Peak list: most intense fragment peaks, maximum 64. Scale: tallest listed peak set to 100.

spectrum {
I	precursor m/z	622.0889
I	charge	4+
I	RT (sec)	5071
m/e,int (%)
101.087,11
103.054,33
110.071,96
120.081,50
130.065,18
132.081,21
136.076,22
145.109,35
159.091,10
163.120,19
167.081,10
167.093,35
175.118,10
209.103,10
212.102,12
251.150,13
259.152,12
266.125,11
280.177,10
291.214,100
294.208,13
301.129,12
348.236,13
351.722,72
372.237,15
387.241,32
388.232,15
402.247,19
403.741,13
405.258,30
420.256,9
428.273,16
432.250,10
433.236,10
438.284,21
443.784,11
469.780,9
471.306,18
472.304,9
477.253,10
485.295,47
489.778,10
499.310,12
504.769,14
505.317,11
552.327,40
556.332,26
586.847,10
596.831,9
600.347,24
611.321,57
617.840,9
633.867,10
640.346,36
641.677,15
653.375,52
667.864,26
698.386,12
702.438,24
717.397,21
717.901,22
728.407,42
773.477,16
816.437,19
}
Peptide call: [+144.1021]-NLVEQHIQDIVVHYTFNK[+144.1021]
P(correct): 99%
Formula: C108[13C]6H177N29[15N]2O31
Error: -4.2 ppm
Bonds covered: 16 of 17
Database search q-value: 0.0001
Protein match: Dolichyl-diphosphooligosaccharide--protein glycosyltransferase subunit 1 (RPN1, P04843)
Position in protein: 415-432
Organism: Homo sapiens
Precursor neutral mass: 2484.326 Da
Residues the ladder does not order: Q8-D9
Marked peaks: 110.071 [imm. H], 120.081 [imm. F], 136.076 [imm. Y], 145.109 [tag ion], 251.150 [int HI], 259.152 [b1], 266.125 [int QH], 291.214 [y1], 301.129 [int HY], 372.237 [b2], 388.232 [y2-NH3], 405.258 [y2], 433.236 [b6 2+], 471.306 [b3], 477.253 [y6 2+], 489.778 [b7 2+], 552.327 [y3], 600.347 [b4], 611.321 [b9 2+], 617.840 [prec-NH3 4+], 653.375 [y4], 667.864 [b10 2+], 717.397 [b11 2+], 717.901 [b11 2+ isotope], 728.407 [b5], 816.437 [y5]

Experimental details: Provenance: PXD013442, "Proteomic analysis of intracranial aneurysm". The sample derives from Homo sapiens. Protease used: trypsin. Instrument and fragmentation method: LTQ Orbitrap, HCD.